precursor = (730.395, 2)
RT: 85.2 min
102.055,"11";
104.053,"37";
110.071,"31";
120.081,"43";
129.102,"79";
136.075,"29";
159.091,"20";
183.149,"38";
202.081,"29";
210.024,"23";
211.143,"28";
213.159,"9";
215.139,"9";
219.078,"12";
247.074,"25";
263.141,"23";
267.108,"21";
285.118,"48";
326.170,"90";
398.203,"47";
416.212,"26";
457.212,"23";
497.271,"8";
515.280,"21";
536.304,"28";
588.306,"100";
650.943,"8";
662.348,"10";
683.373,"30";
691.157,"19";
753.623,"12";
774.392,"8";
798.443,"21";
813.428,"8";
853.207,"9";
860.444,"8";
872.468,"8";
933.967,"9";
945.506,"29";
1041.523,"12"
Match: NSTIVFPLPIDML
Probability: 99%
Other contenders: none in contention
Elemental formula: C68H110N14O19S | Theoretical neutral mass: 1458.7792 Da | Bond coverage: 6 of 12 | From protein: Stomatin (STOM, P27105) | Termini: one end was not made by the enzyme | Order taken from the database: N1-S2, T3-I4, P7-L8, P9-D11, M12-L13
Peaks accounted for:
  104.05 Imm-M
  120.08 Imm-F
  183.15 internal PL-CO
  202.08 b(2)
  211.14 internal PL
  213.16 internal IV
  215.14 internal TI
  219.08 internal DM-CO
  247.07 internal DM
  263.14 y(2)
  285.12 b(3)-H2O
  326.17 internal PID
  398.20 b(4)-H2O
  416.21 b(4)
  457.21 internal PIDM
  497.27 b(5)-H2O
  515.28 b(5)
  536.30 internal PLPID
  588.31 y(5)
  662.35 b(6)
  683.37 y(6)-H2O
  798.44 y(7)
  945.51 y(8)

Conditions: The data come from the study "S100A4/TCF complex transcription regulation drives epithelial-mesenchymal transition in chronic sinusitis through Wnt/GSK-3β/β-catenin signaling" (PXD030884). Sample: Homo sapiens. Label-free proteomic comparison of nasal mucosal tissue from patients with chronic rhinosinusitis and matched non-CRS control subjects, to find differentially expressed proteins linked to epithelial-mesenchymal transition. Only one CRS patient run is present in this deposit. The sample: material: nasal mucosa tissue; clinical group: chronic rhinosinusitis. The protease used was trypsin. Setup: Q Exactive HF, HCD.